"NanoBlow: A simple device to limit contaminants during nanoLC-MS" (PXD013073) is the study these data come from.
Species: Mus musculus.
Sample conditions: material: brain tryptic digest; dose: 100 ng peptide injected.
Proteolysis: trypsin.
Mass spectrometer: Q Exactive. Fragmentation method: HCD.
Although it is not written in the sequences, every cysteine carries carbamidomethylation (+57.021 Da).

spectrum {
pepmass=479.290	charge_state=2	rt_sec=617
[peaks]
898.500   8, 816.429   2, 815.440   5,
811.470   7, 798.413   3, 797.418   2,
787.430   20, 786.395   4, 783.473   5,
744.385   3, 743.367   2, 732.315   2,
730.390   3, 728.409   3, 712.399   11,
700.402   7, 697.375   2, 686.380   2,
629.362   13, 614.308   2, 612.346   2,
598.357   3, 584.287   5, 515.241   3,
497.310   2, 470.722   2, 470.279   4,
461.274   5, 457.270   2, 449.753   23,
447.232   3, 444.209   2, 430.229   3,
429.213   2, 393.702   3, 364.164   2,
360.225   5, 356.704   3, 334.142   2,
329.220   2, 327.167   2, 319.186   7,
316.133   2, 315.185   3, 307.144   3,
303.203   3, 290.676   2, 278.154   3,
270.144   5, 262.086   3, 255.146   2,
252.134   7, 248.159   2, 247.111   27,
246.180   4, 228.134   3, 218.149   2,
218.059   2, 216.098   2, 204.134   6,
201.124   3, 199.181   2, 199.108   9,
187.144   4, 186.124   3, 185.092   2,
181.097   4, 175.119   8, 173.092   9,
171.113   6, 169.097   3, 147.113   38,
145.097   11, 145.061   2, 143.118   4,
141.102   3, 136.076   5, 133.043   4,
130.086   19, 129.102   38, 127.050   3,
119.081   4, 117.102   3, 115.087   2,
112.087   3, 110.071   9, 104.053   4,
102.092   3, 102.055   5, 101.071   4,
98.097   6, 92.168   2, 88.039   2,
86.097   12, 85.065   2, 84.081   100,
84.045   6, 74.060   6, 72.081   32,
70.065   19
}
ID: LSKPASQVK 0.65 or LSPKASQVK 0.05
Labelled peaks for the leading candidate: 147.113: y1; 246.180: y2; 461.274: y4; 629.362: y6; 315.185: y6 2+; 201.124: b2; 329.220: b3; 497.310: b5; 712.399: b7; 356.704: b7 2+; 811.470: b8; 129.102: y1-H2O; 130.086: y1-NH3; 783.473: a8; 70.065: immonium P; 72.081: immonium V; 84.045: immonium Q-NH3; 84.081: immonium K-NH3; 86.097: immonium L/I; 101.071: immonium Q